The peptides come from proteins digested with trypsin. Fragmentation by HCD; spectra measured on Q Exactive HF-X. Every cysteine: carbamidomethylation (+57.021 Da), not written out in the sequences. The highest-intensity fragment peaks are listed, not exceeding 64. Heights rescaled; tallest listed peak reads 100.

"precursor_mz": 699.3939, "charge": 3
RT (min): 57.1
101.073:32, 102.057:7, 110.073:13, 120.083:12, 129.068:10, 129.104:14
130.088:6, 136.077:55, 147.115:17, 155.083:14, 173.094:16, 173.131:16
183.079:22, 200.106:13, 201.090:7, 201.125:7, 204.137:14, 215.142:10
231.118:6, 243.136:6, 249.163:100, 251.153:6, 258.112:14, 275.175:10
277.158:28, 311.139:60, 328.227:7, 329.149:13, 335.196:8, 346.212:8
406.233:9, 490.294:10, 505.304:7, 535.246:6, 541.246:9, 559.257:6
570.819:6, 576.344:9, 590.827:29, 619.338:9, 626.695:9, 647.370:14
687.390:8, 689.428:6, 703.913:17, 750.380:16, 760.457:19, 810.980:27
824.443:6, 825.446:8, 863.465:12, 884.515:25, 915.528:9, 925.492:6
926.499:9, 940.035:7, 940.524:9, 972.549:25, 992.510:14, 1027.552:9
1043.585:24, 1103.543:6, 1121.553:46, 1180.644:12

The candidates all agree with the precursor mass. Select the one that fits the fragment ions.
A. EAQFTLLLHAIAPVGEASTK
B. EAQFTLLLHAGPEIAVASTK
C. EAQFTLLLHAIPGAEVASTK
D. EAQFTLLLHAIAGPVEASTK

Option: B; peptide: EAQFTLLLHAGPEIAVASTK.

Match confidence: 0.99
Fragment matches: 147.115 is y1 | 335.196 is y3 | 406.233 is y4 | 505.304 is y5 | 576.344 is y6 | 689.428 is y7 | 915.528 is y9 | 972.549 is y10 | 1043.585 is y11 | 1180.644 is y12 | 590.827 is y12++ | 647.370 is y13++ | 703.913 is y14++ | 760.457 is y15++ | 810.980 is y16++ | 884.515 is y17++ | 201.090 is b2 | 329.149 is b3 | 129.104 is y1-H2O | 130.088 is y1-NH3 | 940.035 is y18-NH3++ | 183.079 is b2-H2O | 311.139 is b3-H2O | 559.257 is b5-H2O | 102.057 is a1 | 173.094 is a2 | 129.068 is internal-AG | 155.083 is internal-GP | 200.106 is internal-AQ | 215.142 is internal-TL | 243.136 is internal-EI | 251.153 is internal-LH | 328.227 is internal-TLL | 101.073 is imm(Q) | 110.073 is imm(H) | 120.083 is imm(F)